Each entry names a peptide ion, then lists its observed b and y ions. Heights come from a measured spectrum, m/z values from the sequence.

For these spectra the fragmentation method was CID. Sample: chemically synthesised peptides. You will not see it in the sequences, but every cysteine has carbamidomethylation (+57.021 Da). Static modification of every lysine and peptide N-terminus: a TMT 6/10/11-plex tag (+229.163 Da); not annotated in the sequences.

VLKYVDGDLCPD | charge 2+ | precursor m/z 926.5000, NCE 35
329.239 2 b1
391.128 2 y3
442.323 2 b2
588.873 18 b6²⁺
617.384 3 b7²⁺
619.239 2 y5
674.897 42 b8²⁺
676.261 9 y6
731.440 9 b9²⁺
762.384 2 y11²⁺
791.288 1 y7
799.581 4 b3
811.455 100 b10²⁺
859.981 43 b11²⁺
890.356 5 y8
962.644 2 b4
1061.712 3 b5
1176.739 11 b6
1233.761 3 b7
1348.788 4 b8
1461.872 4 b9
1523.761 1 y11
1621.902 1 b10

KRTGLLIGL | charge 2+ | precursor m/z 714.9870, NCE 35
451.303 7 b4²⁺
507.845 43 b5²⁺
564.387 89 b6²⁺
587.428 7 b1
620.929 100 b7²⁺
649.440 41 b8²⁺
686.445 2 y7
743.529 5 b2
842.546 9 y8
1014.682 5 b5
1127.766 7 b6

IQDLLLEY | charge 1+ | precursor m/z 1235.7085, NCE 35
471.313 5 b2
586.340 48 b3
699.424 35 b4
812.508 67 b5
925.592 63 b6
1054.635 100 b7

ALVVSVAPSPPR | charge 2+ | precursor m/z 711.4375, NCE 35
272.172 3 y2
301.207 48 b1
362.211 30 y7²⁺
369.224 13 y3
414.291 74 b2
455.261 1 y9²⁺
456.257 4 y4
513.360 86 b3
553.309 45 y5
561.338 2 y11²⁺
612.428 53 b4
624.346 45 y6
699.460 41 b5
723.415 37 y7
798.529 27 b6
810.447 74 y8
869.566 99 b7
909.515 100 y9
966.619 3 b8
1008.584 63 y10
1053.651 20 b9
1121.668 46 y11
1247.756 8 b11

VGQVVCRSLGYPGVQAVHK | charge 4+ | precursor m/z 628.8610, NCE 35
228.485 3 y4³⁺
271.171 8 y5³⁺
304.194 1 y6³⁺
329.239 3 b1
342.224 41 y4²⁺
355.552 3 y8³⁺
376.276 52 y1
386.260 4 b2
406.253 4 y5²⁺
428.914 2 y10³⁺
455.787 8 y6²⁺
466.608 2 y11³⁺
484.298 5 y7²⁺
495.619 8 y12³⁺
513.335 100 y2
514.319 43 b3
532.824 15 y8²⁺
547.653 6 y13³⁺
558.313 7 b8²⁺
600.996 21 y14³⁺
612.403 98 y3
613.387 51 b4
614.855 59 b9²⁺
642.867 9 y10²⁺
643.366 20 b10²⁺
667.042 9 y16³⁺
683.440 20 y4
699.409 12 y11²⁺
709.728 6 y17³⁺
712.456 8 b5
724.898 72 b11²⁺
728.735 26 y18³⁺
742.925 9 y12²⁺
773.424 5 b12²⁺
801.935 91 b13²⁺
811.499 6 y5
820.975 5 y13²⁺
851.469 82 b14²⁺
872.486 1 b6
910.567 1 y6
915.498 31 b15²⁺
950.525 3 y15²⁺
951.017 54 b16²⁺
1000.059 2 y16²⁺
1000.551 50 b17²⁺
1028.587 2 b7
1064.641 1 y8
1285.725 1 b10
1448.788 3 b11

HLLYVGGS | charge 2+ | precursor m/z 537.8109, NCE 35
163.071 2 y2
220.093 4 y3
319.161 19 y4
367.229 2 b1
378.734 73 b4²⁺
428.268 64 b5²⁺
456.779 100 b6²⁺
480.313 8 b2
482.225 14 y5
485.290 89 b7²⁺
593.397 27 b3
595.309 5 y6
708.393 1 y7
756.461 44 b4
855.529 35 b5
912.550 5 b6

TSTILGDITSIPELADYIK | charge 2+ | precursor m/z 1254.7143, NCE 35
376.276 6 y1
418.250 2 b2
489.360 4 y2
519.298 8 b3
632.382 13 b4
652.423 26 y3
745.466 15 b5
767.450 6 y4
802.487 5 b6
838.487 6 y5
917.514 45 b7
951.571 7 y6
1030.598 19 b8
1080.614 1 y7
1131.646 15 b9
1177.667 100 y8
1218.678 13 b10
1290.751 9 y9
1331.762 22 b11
1377.783 13 y10
1478.830 20 y11
1557.857 3 b13
1591.914 28 y12
1670.941 3 b14
1706.941 5 y13
1741.979 2 b15
1763.963 17 y14
1857.005 11 b16
1877.047 9 y15
1990.131 2 y16

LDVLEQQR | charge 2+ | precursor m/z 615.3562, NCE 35
175.119 5 y1
303.178 3 y2
337.185 1 y5²⁺
343.254 17 b1
386.719 2 y6²⁺
431.236 45 y3
458.281 100 b2
557.350 31 b3
560.279 9 y4
670.434 46 b4
673.363 13 y5
772.431 86 y6
799.476 76 b5
887.458 41 y7
927.535 23 b6
1055.593 27 b7

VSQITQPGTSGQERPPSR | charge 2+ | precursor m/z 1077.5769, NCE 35
329.239 8 b1
359.204 1 y3
416.271 8 b2
456.257 72 y4
544.329 32 b3
586.294 1 y11²⁺
612.358 34 y5
634.821 2 y12²⁺
657.413 38 b4
698.850 1 y13²⁺
741.400 7 y6
749.374 3 y14²⁺
758.461 32 b5
805.916 6 y15²⁺
849.952 17 b14²⁺
869.459 16 y7
886.520 100 b6
898.479 2 b15²⁺
913.461 18 y17²⁺
926.480 7 y8
947.005 3 b16²⁺
983.572 6 b7
990.521 30 b17²⁺
1013.512 14 y9
1040.594 9 b8
1114.560 4 y10
1141.641 8 b9
1171.581 1 y11
1228.673 6 b10
1268.634 35 y12
1285.695 3 b11
1396.693 7 y13
1413.754 8 b12
1497.740 9 y14
1542.796 54 b13
1610.824 3 y15
1698.897 66 b14
1738.883 1 y16
1825.915 5 y17
1980.035 11 b17

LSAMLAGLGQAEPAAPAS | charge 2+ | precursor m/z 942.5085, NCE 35
274.140 10 y3
343.254 3 b1
345.177 6 y4
416.214 1 y5
501.323 2 b3
513.267 52 y6
632.364 3 b4
642.309 11 y7
713.346 8 y8
745.448 100 b5
816.485 18 b6
841.405 5 y9
873.507 5 b7
898.427 22 y10
986.591 19 b8
1011.511 2 y11
1043.612 4 b9
1068.532 9 y12
1139.569 7 y13
1171.671 10 b10
1242.708 14 b11
1252.653 3 y14
1371.750 72 b12
1454.731 1 y16
1539.840 5 b14
1541.763 6 y17
1610.877 37 b15